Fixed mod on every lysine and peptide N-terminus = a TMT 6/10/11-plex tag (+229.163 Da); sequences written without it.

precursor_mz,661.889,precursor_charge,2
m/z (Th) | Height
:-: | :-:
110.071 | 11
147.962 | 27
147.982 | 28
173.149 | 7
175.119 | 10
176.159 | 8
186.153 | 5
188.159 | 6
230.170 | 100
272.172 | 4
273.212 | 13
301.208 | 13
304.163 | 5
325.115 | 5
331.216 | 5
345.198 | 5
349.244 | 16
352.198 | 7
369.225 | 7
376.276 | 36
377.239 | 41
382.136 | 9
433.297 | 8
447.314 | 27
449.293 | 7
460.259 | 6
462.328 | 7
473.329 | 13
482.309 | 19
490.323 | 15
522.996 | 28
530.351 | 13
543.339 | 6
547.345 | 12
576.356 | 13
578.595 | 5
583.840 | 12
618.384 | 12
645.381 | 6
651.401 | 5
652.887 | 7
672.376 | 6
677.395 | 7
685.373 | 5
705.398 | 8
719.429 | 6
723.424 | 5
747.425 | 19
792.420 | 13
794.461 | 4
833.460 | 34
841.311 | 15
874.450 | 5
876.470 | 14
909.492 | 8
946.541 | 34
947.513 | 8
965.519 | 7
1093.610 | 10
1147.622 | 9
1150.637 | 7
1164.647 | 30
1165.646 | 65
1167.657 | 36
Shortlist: {"FLGAEEAK": "99%"}
PTMs: only the fixed ones; Chemical formula: C55[13C]8H101N11[15N]2O17; Calculated mass: 1321.7647 Da; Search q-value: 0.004; From protein: Calumenin (CALU, A0A8P0P795); Protein positions: 143-150; Protein's organism: Canis lupus; Neutral mass: 1321.763 Da; Termini: one end was not made by the enzyme
Peaks accounted for:
intact tag	230.170
a1	349.244
y1	376.276
b1	377.239
y2	447.314
a2	462.328
b2	490.323
b3	547.345
y3	576.356
b4	618.384
prec-H2O++	652.887
y4	705.398
a5	719.429
b5	747.425
y6	833.460
b6	876.470
y7	946.541
b7	947.513

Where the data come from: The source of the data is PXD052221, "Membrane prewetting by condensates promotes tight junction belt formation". The sample analysed here came from Canis lupus familiaris. Sample conditions: strain: MDCK-II. Digestion of the proteins employed trypsin. Recorded on Orbitrap Fusion Lumos.